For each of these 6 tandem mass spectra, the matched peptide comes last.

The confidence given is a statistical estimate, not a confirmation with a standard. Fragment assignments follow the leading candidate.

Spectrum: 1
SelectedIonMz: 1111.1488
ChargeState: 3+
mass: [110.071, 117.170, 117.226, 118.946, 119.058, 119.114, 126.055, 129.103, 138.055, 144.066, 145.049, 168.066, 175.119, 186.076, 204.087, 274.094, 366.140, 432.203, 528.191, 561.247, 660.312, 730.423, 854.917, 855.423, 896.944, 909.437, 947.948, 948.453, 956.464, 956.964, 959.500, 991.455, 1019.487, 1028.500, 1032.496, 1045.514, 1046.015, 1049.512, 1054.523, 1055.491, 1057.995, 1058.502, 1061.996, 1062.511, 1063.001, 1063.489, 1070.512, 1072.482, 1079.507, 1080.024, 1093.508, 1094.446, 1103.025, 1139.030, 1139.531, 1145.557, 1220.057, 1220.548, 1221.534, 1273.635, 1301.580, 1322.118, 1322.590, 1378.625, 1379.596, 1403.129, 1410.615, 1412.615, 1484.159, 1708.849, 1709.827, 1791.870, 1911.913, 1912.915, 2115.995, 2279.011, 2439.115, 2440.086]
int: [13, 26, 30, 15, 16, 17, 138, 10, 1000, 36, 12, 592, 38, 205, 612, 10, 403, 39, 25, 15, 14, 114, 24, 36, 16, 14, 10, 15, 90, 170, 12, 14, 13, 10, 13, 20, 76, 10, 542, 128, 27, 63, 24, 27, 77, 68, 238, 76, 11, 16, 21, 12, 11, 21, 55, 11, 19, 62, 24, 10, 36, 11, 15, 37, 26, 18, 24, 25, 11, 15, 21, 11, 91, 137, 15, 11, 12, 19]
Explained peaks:
y(1) +R 175.119
y(3) +PC[Carbamidomethyl] 432.203
y(4) +E 561.247
y(5) +V 660.312
y(8) +TTE 991.455
b(9)-NH3 1032.496
HexNAc fragment oxonium 138.055
HexNAc fragment oxonium 144.066
HexNAc-2H2O oxonium 168.066
HexNAc-H2O oxonium 186.076
HexNAc oxonium 204.087
HexHexNAc oxonium 366.140
Hex2HexNAc oxonium 528.191
Y0^2 854.917
Y1^2 956.464
Y2^2 1057.995
Y3^2 1139.030
Y4^2 1220.057
Y0 1708.849
Y1 1911.913
Y4 2439.115
Y0^2 M+1 855.423
Y1^2 M+1 956.964
Y2^2 M+1 1058.502
Y3^2 M+1 1139.531
Y1 M+1 1912.915
Candidate: KTFNLN[Glycan:HexNAc4Hex5]TTEVEPC[Carbamidomethyl]R
Confidence: fairly confident, 90%
PTMs: an N-glycan of composition HexNAc4Hex5 on N6 and carbamidomethylation on C13; Calculated monoisotopic mass: 3330.4066 Da; Cleavages seen: 5 of 13; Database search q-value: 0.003; Measured neutral mass: 3330.425 Da

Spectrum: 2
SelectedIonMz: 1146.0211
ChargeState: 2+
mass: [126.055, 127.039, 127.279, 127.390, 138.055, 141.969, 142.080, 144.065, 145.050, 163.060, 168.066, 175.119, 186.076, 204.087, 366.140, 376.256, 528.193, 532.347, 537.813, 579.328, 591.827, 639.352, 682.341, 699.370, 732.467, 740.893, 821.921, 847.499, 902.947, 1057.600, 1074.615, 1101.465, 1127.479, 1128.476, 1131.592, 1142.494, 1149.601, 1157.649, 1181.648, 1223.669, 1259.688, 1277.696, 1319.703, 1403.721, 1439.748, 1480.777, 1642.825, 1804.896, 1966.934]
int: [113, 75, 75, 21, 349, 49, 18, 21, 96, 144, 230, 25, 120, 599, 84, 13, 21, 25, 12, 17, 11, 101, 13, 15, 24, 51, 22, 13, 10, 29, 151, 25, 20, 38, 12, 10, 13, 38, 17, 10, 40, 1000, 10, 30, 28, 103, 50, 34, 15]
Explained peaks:
y(3) +TKK 376.256
y(5) +GV 532.347
y(7) +TV 732.467
y(8) +D 847.499
b(7) 699.370
b(7)-NH3 682.341
HexNAc fragment oxonium 138.055
HexNAc fragment oxonium 144.065
HexNAc-2H2O oxonium 168.066
HexNAc-H2O oxonium 186.076
HexNAc oxonium 204.087
HexHexNAc oxonium 366.140
Hex2HexNAc oxonium 528.193
Y0^2 537.813
Y1^2 639.352
Y2^2 740.893
Y3^2 821.921
Y4^2 902.947
Y0 1074.615
Y1 1277.696
Y2 1480.777
Y3 1642.825
Y4 1804.896
Y5 1966.934
Candidate: LN[Glycan:HexNAc2Hex5]DTVGVTKK
Confidence: fairly confident, 90%
PTMs: an N-glycan of composition HexNAc2Hex5 on N2; Calculated monoisotopic mass: 2290.0309 Da; Cleavages seen: 4 of 9; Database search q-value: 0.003; Measured neutral mass: 2290.028 Da

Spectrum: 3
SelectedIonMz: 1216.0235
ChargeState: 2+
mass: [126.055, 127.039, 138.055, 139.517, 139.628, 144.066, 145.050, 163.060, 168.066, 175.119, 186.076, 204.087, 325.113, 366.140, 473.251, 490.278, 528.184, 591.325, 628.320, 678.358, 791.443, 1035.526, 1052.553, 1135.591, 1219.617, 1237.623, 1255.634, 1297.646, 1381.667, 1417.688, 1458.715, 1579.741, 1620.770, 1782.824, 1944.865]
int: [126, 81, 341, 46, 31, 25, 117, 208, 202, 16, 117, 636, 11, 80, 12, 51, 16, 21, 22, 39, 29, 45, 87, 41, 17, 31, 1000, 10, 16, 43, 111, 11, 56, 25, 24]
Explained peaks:
y(1) +R 175.119
y(4) +PAF 490.278
y(5) +T 591.325
y(6) +S 678.358
y(7) +I 791.443
y(4)-NH3 473.251
HexNAc fragment oxonium 138.055
HexNAc fragment oxonium 144.066
HexNAc-2H2O oxonium 168.066
HexNAc-H2O oxonium 186.076
HexNAc oxonium 204.087
HexHexNAc oxonium 366.140
Y1^2 628.320
Y0 1052.553
Y1 1255.634
Y2 1458.715
Y3 1620.770
Y4 1782.824
Y5 1944.865
Candidate: FN[Glycan:HexNAc2Hex6]ISTPAFR
Confidence: fairly confident, 90%
PTMs: an N-glycan of composition HexNAc2Hex6 on N2; Calculated monoisotopic mass: 2430.0208 Da; Cleavages seen: 5 of 8; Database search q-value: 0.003; Measured neutral mass: 2430.032 Da

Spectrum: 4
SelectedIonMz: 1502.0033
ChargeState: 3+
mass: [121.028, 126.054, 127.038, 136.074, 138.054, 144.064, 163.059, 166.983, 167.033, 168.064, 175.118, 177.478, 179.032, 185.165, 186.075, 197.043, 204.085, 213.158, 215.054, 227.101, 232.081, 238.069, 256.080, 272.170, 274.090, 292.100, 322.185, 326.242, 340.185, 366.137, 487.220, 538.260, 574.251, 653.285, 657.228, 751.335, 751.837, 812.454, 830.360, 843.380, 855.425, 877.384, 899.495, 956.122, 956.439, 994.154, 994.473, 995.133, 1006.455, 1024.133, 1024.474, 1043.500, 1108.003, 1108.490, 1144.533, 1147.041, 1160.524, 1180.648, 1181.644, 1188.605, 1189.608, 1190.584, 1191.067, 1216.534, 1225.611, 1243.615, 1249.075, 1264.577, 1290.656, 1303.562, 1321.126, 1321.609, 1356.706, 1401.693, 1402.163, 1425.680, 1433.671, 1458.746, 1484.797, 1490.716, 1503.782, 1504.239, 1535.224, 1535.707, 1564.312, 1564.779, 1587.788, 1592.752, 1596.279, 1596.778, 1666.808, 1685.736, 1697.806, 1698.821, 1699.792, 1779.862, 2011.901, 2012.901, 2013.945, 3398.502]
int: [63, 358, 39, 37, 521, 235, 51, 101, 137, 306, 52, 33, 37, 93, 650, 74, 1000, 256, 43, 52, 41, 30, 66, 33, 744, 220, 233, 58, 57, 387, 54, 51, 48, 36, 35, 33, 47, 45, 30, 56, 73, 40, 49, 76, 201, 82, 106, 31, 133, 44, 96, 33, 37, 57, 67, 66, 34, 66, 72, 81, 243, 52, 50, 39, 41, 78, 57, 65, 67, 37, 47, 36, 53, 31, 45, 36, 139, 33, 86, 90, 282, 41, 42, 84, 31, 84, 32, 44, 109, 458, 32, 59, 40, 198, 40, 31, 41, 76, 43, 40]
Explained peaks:
y(1) +R 175.118
y(2) +F 322.185
y(4) +TD 538.260
y(5) +D 653.285
y(7) +SH 877.384
y(12) 1216.534
y(13) +S 1303.562
y(15)^2 +PT 751.335
y(17) +PS 1685.736
y(17)^2 843.380
y(21) 2011.901
y(21)^2 1006.455
y(24)^2 +PLA 1147.041
y(29)^2 1433.671
b(2) +LV 213.158
b(3) +L 326.242
b(7) 812.454
b(8) +S 899.495
b(11) +PLA 1180.648
a(2) 185.165
HexNAc fragment oxonium 138.054
HexNAc fragment oxonium 144.064
HexNAc-2H2O oxonium 168.064
HexNAc-H2O oxonium 186.075
HexNAc oxonium 204.085
NeuAc-H2O oxonium 274.090
NeuAc oxonium 292.100
HexHexNAc oxonium 366.137
HexHexNAcNeuAc oxonium 657.228
Y0^2 1596.279
Y1^2 1697.806
int PE 227.101
int LPE 340.185
int PELM[Oxidation] 487.220
int PELM[Oxidation]S 574.251
y(15)^2 M+1 751.837
b(11) M+1 1181.644
y(21) M+1 2012.901
Candidate: LVLPELM[Oxidation]SPLAPASAPSPTSGPGGASHDTDFR, carrying O-linked sugar of composition HexNAc2Hex2NeuAc2 (+1312.455 Da) at an undetermined site
Confidence: fairly confident, 90%
Measured neutral mass: 4502.988 Da

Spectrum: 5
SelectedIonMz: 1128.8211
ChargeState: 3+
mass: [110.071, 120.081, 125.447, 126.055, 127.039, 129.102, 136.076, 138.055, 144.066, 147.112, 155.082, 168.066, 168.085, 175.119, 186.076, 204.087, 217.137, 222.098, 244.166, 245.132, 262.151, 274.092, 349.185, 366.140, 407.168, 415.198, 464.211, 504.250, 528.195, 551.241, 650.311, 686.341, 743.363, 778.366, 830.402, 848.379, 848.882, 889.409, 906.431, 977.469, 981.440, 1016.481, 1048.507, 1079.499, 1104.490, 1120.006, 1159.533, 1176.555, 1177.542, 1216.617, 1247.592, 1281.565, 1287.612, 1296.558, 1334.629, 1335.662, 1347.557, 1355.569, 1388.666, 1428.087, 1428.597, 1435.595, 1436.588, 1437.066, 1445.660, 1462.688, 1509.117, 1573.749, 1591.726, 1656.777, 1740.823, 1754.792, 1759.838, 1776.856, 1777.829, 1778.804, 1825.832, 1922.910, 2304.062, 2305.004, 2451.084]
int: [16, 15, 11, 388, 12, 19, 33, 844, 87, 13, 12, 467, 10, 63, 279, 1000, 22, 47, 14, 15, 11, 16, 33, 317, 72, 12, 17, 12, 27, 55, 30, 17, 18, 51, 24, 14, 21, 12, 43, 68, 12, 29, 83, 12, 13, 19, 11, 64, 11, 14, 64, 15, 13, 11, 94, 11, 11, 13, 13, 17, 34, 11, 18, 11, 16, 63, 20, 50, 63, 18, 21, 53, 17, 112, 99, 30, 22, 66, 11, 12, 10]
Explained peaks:
y(1) +R 175.119
y(6) 686.341
y(7) +G 743.363
y(8) +S 830.402
y(9) +W 1016.481
y(11) +SL 1216.617
y(12) +A 1287.612
y(13) +T 1388.666
HexNAc fragment oxonium 138.055
HexNAc fragment oxonium 144.066
HexNAc-2H2O oxonium 168.066
HexNAc-H2O oxonium 186.076
HexNAc oxonium 204.087
HexHexNAc oxonium 366.140
Hex2HexNAc oxonium 528.195
Y0 1573.749
Y1 1776.856
Y1+Fuc 1922.910
Y4 2304.062
int GP 155.082
Candidate: N[Glycan:HexNAc5Hex4Fuc1]ATASLWSGPGLEDR at M+1
Confidence: fairly confident, 90%
PTMs: an N-glycan of composition HexNAc5Hex4Fuc1 on N1; Calculated monoisotopic mass: 3382.4193 Da; Cleavages seen: 8 of 14; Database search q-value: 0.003; Measured neutral mass: 3383.441 Da (M+1 peak)

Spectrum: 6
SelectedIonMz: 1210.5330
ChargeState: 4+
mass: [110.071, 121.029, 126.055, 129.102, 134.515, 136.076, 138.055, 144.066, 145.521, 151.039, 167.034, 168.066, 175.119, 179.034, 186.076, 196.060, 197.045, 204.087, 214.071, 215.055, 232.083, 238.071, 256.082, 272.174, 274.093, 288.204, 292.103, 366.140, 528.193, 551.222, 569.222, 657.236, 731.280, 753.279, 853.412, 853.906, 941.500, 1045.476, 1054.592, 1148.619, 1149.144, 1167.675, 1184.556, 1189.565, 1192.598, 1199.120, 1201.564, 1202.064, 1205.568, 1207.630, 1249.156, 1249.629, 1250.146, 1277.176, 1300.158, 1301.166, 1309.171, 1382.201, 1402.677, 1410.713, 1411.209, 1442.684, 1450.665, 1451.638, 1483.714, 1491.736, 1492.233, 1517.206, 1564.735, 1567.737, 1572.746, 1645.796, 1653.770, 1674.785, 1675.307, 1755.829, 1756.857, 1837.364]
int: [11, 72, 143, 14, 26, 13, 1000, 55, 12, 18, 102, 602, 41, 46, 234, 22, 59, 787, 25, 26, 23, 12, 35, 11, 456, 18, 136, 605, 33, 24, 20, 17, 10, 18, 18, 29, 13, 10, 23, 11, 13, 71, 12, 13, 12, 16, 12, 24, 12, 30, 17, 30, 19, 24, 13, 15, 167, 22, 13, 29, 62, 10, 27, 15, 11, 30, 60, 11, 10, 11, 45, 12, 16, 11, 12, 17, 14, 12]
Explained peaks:
y(1) +R 175.119
y(4) +NM[Oxidation]D 551.222
y(6) +SD 753.279
b(8) 941.500
b(9) +L 1054.592
b(10) +L 1167.675
HexNAc fragment oxonium 138.055
HexNAc fragment oxonium 144.066
HexNAc-2H2O oxonium 168.066
HexNAc-H2O oxonium 186.076
HexNAc oxonium 204.087
NeuAc-H2O oxonium 274.093
NeuAc oxonium 292.103
HexHexNAc oxonium 366.140
Hex2HexNAc oxonium 528.193
HexHexNAcNeuAc oxonium 657.236
Y0^2 1207.630
Y1^2 1309.171
Y1+Fuc^2 1382.201
Y2^2 1410.713
Y2+Fuc^2 1483.714
Y3^2 1491.736
Y4^2 1572.746
Y5^2 1653.770
Y2^2 M+1 1411.209
Y3^2 M+1 1492.233
Candidate: KIESINQQLLPLGN[Glycan:HexNAc5Hex6Fuc1NeuAc1]ISDNM[Oxidation]DR
Confidence: fairly confident, 90%
PTMs: an N-glycan of composition HexNAc5Hex6Fuc1NeuAc1 on N14 and oxidation on M19; Calculated monoisotopic mass: 4838.0943 Da; Cleavages seen: 6 of 20; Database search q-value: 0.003; Measured neutral mass: 4838.103 Da

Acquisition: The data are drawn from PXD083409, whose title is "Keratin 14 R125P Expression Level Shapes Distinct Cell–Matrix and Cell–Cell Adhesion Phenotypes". The sample is from Homo sapiens. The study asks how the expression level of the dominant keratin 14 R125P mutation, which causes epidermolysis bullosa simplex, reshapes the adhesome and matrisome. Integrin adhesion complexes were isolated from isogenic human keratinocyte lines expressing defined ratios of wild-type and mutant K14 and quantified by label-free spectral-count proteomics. Conditions of this sample: material: integrin adhesion complexes from keratinocytes; time: 72 h culture; extract: DTBP-crosslinked integrin adhesion complex isolation, in-gel trypsin digestion. Enzyme used for proteolysis: trypsin. Source instrument: Q Exactive HF.